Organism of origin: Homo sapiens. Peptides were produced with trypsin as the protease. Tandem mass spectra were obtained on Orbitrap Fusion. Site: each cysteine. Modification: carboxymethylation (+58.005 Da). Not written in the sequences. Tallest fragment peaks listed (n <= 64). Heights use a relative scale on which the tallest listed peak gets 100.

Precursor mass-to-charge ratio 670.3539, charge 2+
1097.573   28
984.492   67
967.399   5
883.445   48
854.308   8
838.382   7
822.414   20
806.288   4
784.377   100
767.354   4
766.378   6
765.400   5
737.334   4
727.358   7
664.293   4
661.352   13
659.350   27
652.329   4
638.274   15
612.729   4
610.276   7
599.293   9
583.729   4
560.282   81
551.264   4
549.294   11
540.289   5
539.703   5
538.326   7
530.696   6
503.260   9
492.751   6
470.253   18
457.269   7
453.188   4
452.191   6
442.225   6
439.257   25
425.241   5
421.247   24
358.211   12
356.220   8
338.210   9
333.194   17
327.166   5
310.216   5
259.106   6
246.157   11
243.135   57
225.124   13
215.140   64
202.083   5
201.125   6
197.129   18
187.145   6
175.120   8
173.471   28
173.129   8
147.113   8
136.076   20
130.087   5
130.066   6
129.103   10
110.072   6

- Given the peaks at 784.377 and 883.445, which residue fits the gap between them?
  Spacing 99.068 -> valine (V), residue mass 99.068.

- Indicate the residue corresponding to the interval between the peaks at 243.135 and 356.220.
  A residue mass of 113.084, that of leucine or isoleucine (L/I), matches the observed gap of 113.085.

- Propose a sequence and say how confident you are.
  #1 ELLTVGQEHWK | 99%

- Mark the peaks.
  imm(H) = 110.072, y1-H2O = 129.103, y1-NH3 = 130.087, y1 = 147.113, internal TV-CO = 173.129, internal TV = 201.125, a2 = 215.140, b2-H2O = 225.124, b2 = 243.135, y2 = 333.194, b3-H2O = 338.210, b3 = 356.220, b4-H2O = 439.257, y7++ = 442.225, internal GQEH = 452.191, internal EHW = 453.188, b4 = 457.269, y3 = 470.253, y8++ = 492.751, b5-H2O = 538.326, y9-H2O++ = 540.289, y9++ = 549.294, y4 = 599.293, prec-H2O++ = 661.352, y5 = 727.358, y6-NH3 = 767.354, y6 = 784.377, y7 = 883.445, y8 = 984.492, y9 = 1097.573

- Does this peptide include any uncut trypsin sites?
  There are none.

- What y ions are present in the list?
  y1, y2, y3, y4, y5, y6, y7, y8 and y9.

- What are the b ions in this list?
  b2, b3 and b4.